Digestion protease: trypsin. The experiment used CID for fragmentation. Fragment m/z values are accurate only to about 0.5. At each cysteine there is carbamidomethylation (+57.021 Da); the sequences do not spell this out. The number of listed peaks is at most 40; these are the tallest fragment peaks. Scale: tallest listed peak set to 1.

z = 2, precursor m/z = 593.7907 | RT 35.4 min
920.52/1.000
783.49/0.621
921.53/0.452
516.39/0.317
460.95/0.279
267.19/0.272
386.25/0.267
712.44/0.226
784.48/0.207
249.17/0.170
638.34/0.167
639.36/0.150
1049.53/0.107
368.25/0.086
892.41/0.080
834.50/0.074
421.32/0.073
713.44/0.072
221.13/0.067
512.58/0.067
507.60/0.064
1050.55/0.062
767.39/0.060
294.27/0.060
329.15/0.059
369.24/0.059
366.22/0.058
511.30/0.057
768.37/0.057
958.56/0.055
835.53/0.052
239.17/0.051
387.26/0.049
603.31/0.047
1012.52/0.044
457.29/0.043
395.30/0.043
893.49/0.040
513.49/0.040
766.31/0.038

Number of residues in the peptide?
Peptide length = 9 residues.

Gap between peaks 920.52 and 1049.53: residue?
The spacing comes out at 129.01. That corresponds to glutamate (E), residue mass 129.04.

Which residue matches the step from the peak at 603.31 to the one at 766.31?
The spacing of 163.00 matches tyrosine (Y), whose residue mass is 163.06.

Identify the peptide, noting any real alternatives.
HEHAQYFVR, probability 99%

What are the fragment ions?
mz,ion
239.17,a2
249.17,b2-H2O
267.19,b2
386.25,b3-H2O
387.26,b3-H2O+i
421.32,y3
457.29,b4-H2O
460.95,y7(2+)
516.39,y8-H2O(2+)
603.31,b5
712.44,y5
713.44,y5+i
766.31,b6
783.49,y6
784.48,y6+i
920.52,y7
921.53,y7+i
1012.52,b8
1049.53,y8
1050.55,y8+i

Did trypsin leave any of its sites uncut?
No.

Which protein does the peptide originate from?
UDP-N-acetylmuramate--L-alanine ligase (murC, P61676, Bdellovibrio bacteriovorus), residues 408 to 416.

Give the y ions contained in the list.
y3, y5, y6, y7 and y8.

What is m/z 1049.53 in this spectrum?
The peak at m/z 1049.53 is assigned to y8, which represents the last 8 residues (EHAQYFVR), charge 1+.